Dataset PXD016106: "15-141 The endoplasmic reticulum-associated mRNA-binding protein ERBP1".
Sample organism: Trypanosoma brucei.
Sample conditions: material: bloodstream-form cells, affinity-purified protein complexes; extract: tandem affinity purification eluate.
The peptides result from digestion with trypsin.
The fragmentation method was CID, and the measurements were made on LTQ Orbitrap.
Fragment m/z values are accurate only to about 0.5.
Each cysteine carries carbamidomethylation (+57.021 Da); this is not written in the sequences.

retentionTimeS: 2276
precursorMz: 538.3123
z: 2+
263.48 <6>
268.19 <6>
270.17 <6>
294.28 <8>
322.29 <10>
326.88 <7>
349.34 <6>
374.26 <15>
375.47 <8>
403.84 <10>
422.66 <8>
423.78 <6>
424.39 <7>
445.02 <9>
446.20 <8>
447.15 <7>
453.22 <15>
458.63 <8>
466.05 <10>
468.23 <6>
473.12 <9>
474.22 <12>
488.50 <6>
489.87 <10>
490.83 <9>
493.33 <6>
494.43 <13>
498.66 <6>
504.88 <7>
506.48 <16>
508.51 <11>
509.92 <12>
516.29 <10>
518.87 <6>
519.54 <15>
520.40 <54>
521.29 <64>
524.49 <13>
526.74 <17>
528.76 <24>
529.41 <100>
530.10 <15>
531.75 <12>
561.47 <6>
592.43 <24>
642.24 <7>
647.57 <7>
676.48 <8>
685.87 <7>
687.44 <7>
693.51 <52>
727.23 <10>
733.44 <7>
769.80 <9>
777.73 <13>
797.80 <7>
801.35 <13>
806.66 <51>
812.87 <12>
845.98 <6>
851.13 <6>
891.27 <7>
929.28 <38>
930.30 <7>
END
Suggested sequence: LGVLTAM(ox)VQK [0.99]
Mass error: -0.6 ppm
Species: Trypanosoma brucei
Observed mass: 1074.610 Da
Order not shown by the fragments: L1-G2
Interpreted peaks:
374.26: y3
521.29: y4
592.43: y5
693.51: y6
806.66: y7
403.84: y7 2+
453.22: y8 2+
270.17: b3
801.35: b8
929.28: b9
529.41: precursor-H2O 2+
930.30: b9 isotope